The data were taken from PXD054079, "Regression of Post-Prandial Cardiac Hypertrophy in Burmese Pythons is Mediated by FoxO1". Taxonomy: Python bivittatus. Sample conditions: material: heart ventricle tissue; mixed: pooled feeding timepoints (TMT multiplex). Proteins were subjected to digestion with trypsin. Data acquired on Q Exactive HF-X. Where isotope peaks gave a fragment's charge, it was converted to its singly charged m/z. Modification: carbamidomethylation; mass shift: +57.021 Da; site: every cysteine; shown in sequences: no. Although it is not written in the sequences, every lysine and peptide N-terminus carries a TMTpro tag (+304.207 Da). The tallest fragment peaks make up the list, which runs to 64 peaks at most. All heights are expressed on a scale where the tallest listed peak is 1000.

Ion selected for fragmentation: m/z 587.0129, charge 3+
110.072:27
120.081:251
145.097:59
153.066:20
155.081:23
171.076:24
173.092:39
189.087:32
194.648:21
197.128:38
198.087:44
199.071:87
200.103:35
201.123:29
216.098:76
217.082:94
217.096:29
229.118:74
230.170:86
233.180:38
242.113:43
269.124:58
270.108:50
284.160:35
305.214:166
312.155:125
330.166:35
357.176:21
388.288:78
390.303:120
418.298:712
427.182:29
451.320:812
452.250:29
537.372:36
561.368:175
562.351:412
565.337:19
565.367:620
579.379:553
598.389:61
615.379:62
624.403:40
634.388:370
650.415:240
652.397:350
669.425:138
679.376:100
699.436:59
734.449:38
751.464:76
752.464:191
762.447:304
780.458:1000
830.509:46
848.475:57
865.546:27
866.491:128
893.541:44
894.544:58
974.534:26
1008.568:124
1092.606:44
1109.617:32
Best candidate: IFSQIDTAQK - 0.99
PTMs: only the fixed ones
Backbone bonds with an ion: 9 of 9
Species: Python bivittatus
Measured neutral mass: 1758.017 Da
Residues whose order the peaks leave open: none
Ion assignments: y1 at 451.32, y2 at 579.38, y3 at 650.42, y4 at 751.46, y5 at 866.49, b1 at 418.30, b2 at 565.37, b3 at 652.40, b4 at 780.46, b5 at 893.54, b6 at 1008.57, b7 at 1109.62, y2-H2O at 561.37, y2-NH3 at 562.35, y5-H2O at 848.48, b3-H2O at 634.39, b4-H2O at 762.45, a1 at 390.30, a2 at 537.37, a3 at 624.40, a4 at 752.46, a5 at 865.55, internal-TA-CO at 145.10, internal-TA-H2O at 155.08, internal-TA at 173.09, internal-DT-CO at 189.09, internal-SQ-H2O at 198.09, internal-DT-H2O at 199.07, internal-AQ at 200.10, internal-ID-CO at 201.12, internal-SQ at 216.10, internal-DT at 217.08, internal-ID at 229.12, internal-IDT-H2O at 312.16, internal-IDT at 330.17, internal-QID at 357.18, immonium F at 120.08, cleaved tag at 305.21